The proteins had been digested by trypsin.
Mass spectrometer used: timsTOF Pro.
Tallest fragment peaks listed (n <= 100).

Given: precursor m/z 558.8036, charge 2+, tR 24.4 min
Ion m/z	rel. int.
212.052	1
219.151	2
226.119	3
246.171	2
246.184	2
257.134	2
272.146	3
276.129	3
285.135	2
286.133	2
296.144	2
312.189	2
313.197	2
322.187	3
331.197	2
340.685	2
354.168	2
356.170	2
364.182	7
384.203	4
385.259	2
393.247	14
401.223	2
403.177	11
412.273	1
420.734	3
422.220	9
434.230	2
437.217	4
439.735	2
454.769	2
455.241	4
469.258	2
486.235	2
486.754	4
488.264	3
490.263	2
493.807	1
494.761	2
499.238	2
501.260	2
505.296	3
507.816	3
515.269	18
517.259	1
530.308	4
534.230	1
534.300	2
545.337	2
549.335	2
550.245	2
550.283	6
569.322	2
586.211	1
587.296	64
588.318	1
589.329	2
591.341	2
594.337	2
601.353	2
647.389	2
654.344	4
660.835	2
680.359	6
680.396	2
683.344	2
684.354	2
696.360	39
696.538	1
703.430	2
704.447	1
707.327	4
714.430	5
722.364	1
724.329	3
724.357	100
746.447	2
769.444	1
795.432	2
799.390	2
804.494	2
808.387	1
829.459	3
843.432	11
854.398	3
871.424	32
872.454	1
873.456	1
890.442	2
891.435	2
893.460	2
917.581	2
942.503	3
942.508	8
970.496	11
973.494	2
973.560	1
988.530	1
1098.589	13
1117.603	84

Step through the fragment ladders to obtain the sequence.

The precursor ion at m/z 558.8036 carries charge 2+, so its neutral mass is 1115.593 Da.

y-ion ladder, read starting at the C-terminus, from H2O plus a proton (19.018):
y2 246.184: +227.166 = perhaps K + V (order unknown)
y3 393.247: +147.063 = F
y4 530.308: +137.061 = H
y5 601.353: +71.045 = A
y6 714.430: +113.077 = L/I
y7 829.459: +115.029 = D
Beyond the last y ion, up to the whole peptide (MH+): 287.14 = perhaps M + R, or T + W (order unknown)

b-ion ladder, read starting at the N-terminus, from a single proton (1.007):
b 403.177: +402.170 = unidentified residues
b 587.296: +184.119 = perhaps A + L/I (order unknown)
b 724.357: +137.061 = H
b 871.424: +147.067 = F
b 970.496: +99.072 = V
From: last b ion; to: whole peptide (MH+ - H2O); difference: 128.09 = K

Result: {287.14}DLAHFVK, incomplete where a mass is shown. Each L may be isoleucine.

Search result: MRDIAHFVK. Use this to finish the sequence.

- MR: calculated 287.142, observed 287.14
Its calculated mass is 1115.591 Da, and the precursor gives 1115.593.

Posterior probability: 99%
Fragment ions:
724.357,b6
587.296,b5
696.360,a6
871.424,b7
393.247,y3
970.496,b8
403.177,b3
843.432,a7
550.283,precursor-NH3 2+
714.430,y6
437.217,int DIAH
530.308,y4
455.241,int AHFV
707.327,b6-NH3
384.203,int HFV
829.459,y7
854.398,b7-NH3
942.503,a8
322.187,int IAH
285.135,int HF
246.184,y2
354.168,b6-NH3 2+
601.353,y5
469.258,int IAHF
356.170,int AHF
499.238,b4-NH3